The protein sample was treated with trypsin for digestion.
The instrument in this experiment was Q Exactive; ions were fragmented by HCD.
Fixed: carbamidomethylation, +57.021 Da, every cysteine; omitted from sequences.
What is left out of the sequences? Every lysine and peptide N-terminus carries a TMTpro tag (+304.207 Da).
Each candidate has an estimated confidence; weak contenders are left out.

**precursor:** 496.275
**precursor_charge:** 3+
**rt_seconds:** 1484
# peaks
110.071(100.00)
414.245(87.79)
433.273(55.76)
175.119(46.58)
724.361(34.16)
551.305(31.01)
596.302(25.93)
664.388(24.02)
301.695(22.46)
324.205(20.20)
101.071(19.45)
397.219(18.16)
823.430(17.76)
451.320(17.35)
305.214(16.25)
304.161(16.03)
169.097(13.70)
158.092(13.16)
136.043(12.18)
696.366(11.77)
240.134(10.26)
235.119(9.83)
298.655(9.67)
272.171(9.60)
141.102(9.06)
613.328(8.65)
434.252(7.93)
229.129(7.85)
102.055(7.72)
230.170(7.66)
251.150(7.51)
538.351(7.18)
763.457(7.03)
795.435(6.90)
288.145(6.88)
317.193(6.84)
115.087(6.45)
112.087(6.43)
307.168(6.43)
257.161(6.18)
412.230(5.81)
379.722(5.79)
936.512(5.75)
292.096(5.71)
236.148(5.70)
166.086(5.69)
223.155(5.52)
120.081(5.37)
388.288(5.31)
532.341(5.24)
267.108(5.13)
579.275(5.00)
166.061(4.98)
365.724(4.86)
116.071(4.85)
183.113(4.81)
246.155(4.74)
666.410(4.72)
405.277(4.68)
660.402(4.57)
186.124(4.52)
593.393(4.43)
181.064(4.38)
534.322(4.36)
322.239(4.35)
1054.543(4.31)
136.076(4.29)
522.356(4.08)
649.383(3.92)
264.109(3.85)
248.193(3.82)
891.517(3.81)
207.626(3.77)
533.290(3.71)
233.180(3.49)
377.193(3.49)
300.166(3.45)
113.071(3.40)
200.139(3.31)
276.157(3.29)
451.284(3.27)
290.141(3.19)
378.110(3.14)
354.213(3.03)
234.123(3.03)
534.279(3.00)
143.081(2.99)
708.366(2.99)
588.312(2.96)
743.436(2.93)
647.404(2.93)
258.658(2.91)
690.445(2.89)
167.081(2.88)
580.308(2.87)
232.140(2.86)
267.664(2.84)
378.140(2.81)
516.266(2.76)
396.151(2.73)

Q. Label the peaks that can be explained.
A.
| m/z | ion |
|---|---|
| 175.119 | y1 |
| 246.155 | y2 |
| 317.193 | y3 |
| 414.245 | y4 |
| 207.626 | y4++ |
| 551.305 | y5 |
| 276.157 | y5++ |
| 664.388 | y6 |
| 763.457 | y7 |
| 891.517 | y8 |
| 1054.543 | y9 |
| 433.273 | b1 |
| 596.302 | b2 |
| 724.361 | b3 |
| 823.430 | b4 |
| 936.512 | b5 |
| 158.092 | y1-NH3 |
| 229.129 | y2-NH3 |
| 300.166 | y3-NH3 |
| 397.219 | y4-NH3 |
| 534.279 | y5-NH3 |
| 579.275 | b2-NH3 |
| 405.277 | a1 |
| 696.366 | a3 |
| 795.435 | a4 |
| 115.087 | internal AA-CO |
| 141.102 | internal PA-CO |
| 143.081 | internal AA |
| 169.097 | internal PA |
| 223.155 | internal LH-CO |
| 235.119 | internal HP |
| 240.134 | internal PAA |
| 251.150 | internal LH |
| 292.096 | internal M[Dioxidation]Q |
| 377.193 | internal HPAA |
| 101.071 | immonium Q |
| 110.071 | immonium H |
| 112.087 | immonium R-NH3 |
| 305.214 | whole tag |

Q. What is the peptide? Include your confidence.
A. QM[Dioxidation]QVLHPAAR
Probability correct: 90%

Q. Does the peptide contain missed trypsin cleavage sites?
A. Missed sites: 0.

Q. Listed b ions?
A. b1, b2, b3, b4 and b5.

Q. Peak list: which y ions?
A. y1, y2, y3, y4, y5, y6, y7, y8 and y9.

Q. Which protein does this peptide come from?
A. T-complex protein 1 subunit delta (CCT4, P50991), residues 80 to 89.